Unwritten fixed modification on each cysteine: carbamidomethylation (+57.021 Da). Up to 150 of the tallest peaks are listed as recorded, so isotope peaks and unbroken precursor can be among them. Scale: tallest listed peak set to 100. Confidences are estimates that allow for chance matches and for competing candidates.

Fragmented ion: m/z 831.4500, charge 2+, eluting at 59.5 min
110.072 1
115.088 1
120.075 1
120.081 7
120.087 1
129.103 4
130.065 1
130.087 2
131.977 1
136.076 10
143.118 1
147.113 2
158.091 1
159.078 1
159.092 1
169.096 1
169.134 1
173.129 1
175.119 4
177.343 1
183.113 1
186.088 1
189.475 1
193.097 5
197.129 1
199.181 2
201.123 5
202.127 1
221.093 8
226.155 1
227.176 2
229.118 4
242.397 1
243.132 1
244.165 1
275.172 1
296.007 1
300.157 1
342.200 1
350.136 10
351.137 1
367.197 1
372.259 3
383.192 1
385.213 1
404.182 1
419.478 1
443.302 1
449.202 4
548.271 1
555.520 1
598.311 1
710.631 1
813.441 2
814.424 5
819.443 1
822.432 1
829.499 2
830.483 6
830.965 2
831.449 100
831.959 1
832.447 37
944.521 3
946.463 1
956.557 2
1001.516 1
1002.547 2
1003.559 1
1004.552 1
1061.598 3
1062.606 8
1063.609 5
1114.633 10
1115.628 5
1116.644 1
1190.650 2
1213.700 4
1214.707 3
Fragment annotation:
y1-H2O 129.103
y1-NH3 130.087
immonium Y 136.076
y1 147.113
immonium W 159.092
int. AP 169.096
int. TV-CO 173.129
int. TV-H2O 183.113
a2 193.097
int. TV 201.123
int. TV iso1 202.127
b2 221.093
int. PK 226.155
int. EV 229.118
b3 350.136
b3 iso1 351.137
y3 372.259
int. EVVG 385.213
y4 443.302
b4 449.202
b5 548.271
precursor-H2O^2+ 822.432
y7 829.499
precursor^2+ 831.449
y8 944.521
y10 1114.633
y10 iso1 1115.628
y11 1213.700
y11 iso1 1214.707
Potential peptides:
1) GYEVVGLDWTVAPKK	0.99
PTMs: none
Elemental formula: C78H120N18O22
Calculated mass: 1660.8825 Da
Precursor mass error: +1.8 ppm
Matched intensity: 62%
Backbone bonds with an ion: 9 of 14
Organism: Homo sapiens
Order not fixed by the main ion series: G1-Y2, G6-L7, W9-V11, P13-K14

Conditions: This one is from Homo sapiens. Dissociation method: HCD.